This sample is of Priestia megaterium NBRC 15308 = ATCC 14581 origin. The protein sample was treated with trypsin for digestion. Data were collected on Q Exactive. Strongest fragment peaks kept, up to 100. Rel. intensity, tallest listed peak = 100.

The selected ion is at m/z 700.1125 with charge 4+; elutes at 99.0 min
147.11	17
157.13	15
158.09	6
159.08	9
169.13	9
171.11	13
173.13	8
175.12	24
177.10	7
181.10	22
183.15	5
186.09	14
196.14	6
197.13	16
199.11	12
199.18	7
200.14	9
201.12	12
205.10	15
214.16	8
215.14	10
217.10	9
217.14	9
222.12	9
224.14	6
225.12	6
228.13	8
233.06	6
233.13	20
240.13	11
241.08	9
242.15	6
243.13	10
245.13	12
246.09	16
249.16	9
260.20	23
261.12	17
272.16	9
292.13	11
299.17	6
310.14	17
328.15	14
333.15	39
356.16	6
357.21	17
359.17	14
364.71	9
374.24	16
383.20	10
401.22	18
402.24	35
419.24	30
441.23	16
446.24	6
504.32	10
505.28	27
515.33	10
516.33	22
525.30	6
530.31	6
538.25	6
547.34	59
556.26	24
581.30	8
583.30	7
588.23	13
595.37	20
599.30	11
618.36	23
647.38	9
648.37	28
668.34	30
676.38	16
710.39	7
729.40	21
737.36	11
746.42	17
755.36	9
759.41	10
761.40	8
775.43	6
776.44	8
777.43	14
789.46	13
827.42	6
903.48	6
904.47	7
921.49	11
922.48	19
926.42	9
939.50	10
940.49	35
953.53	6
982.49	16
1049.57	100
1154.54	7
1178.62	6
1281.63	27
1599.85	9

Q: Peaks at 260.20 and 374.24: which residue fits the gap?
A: Measured gap 114.04 versus residue mass 114.04: a match to asparagine (N).

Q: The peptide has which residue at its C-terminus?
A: Residue: lysine (K).

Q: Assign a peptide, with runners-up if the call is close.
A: TGLPTELDLEEPERVADSVQLMNLK (0.99)

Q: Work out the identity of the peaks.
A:
940.49	b9
505.28	y4
618.36	y5
260.20	y2
729.40	y6-NH3
922.48	b9-H2O
147.11	y1
746.42	y6
357.21	y3-NH3
374.24	y3
599.30	b6
272.16	b3
159.08	b2
1599.85	y14
581.30	b6-H2O
827.42	b8

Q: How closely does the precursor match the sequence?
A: The m/z should be 700.1127 in theory, so the error is -0.2 ppm.